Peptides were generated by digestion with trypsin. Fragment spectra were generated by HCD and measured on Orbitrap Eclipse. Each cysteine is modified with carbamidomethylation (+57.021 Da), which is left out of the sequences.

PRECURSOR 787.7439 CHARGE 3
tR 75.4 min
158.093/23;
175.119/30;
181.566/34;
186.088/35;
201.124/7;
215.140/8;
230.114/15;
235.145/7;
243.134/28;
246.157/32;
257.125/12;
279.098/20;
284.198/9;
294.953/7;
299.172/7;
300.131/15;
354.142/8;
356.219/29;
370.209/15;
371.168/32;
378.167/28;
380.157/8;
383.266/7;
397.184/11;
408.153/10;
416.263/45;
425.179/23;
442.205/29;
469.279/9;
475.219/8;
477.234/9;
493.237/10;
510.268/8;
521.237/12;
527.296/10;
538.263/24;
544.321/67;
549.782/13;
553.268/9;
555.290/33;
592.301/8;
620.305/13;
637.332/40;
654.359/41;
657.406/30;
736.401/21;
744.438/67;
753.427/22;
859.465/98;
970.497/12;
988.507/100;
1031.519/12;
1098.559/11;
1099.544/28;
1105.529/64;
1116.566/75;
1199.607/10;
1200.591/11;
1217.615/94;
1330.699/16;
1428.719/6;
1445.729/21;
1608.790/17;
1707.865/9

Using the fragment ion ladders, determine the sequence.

With m/z 787.7439 and charge 3+, the precursor has a neutral mass of 2360.210 Da.

y ladder from the C-terminus, baseline water + proton = 19.018:
y1 175.119: +156.101 = R
y2 246.157: +71.038 = A
y? 416.263: +170.106 = maybe A + V, or G + L/I; order not shown
y? 544.321: +128.058 = Q
y? 657.406: +113.085 = L/I
y? 744.438: +87.032 = S
y? 859.465: +115.027 = D
y? 988.507: +129.042 = E
y? 1116.566: +128.059 = Q
y? 1217.615: +101.049 = T
y? 1330.699: +113.084 = L/I
y? 1445.729: +115.030 = D
y? 1608.790: +163.061 = Y
y? 1707.865: +99.075 = V
MH+ exceeds the last y ion by 653.35, corresponding to residues left unassigned

For the b series, read from the N-terminus and start from a proton (1.007):
b2 186.088: +185.081 = maybe A + N, or G + Q; order not shown
b3 300.131: +114.043 = N
b4 371.168: +71.037 = A
b5 442.205: +71.037 = A
b6 555.290: +113.085 = L/I
b7 654.359: +99.069 = V
b8 753.427: +99.068 = V
b10 1031.519: +278.092 = maybe D + Y, or F + M, or M + M(+15.99); order not shown

These steps get as far as [185.081]NAALVVYDLTQEDSLQ[170.106]AR, leaving the gaps open. Read L as L or I.

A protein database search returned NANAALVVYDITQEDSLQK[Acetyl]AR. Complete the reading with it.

NA accounts for the 185.081 gap (calc. 185.080).
K[Acetyl] accounts for the 170.106 gap (calc. 170.106).
The peptide's calculated mass is 2360.197 Da.

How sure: confident, 99%
Annotated peaks:
a2: 158.093
y1: 175.119
b2: 186.088
int. SL: 201.124
int. IT: 215.140
int. TQ: 230.114
y2: 246.157
int. ANA: 257.125
int. YD: 279.098
int. ALV: 284.198
int. QK[Acetyl]: 299.172
b3: 300.131
b4-NH3: 354.142
int. QK[Acetyl]A: 370.209
b4: 371.168
int. VYD: 378.167
int. ALVV: 383.266
y3: 416.263
b5-NH3: 425.179
b5: 442.205
int. VVYD: 477.234
y4-NH3: 527.296
b6-NH3: 538.263
y4: 544.321
y9-H2O 2+: 549.782
b6: 555.290
b7-NH3: 637.332
b7: 654.359
y5: 657.406
b8-NH3: 736.401
y6: 744.438
b8: 753.427
y7: 859.465
y8-H2O: 970.497
y8: 988.507
b10: 1031.519
y9-H2O: 1098.559
y9-NH3: 1099.544
y9: 1116.566
y10-H2O: 1199.607
y10-NH3: 1200.591
y10: 1217.615
y11: 1330.699
y12: 1445.729
y13: 1608.790
y14: 1707.865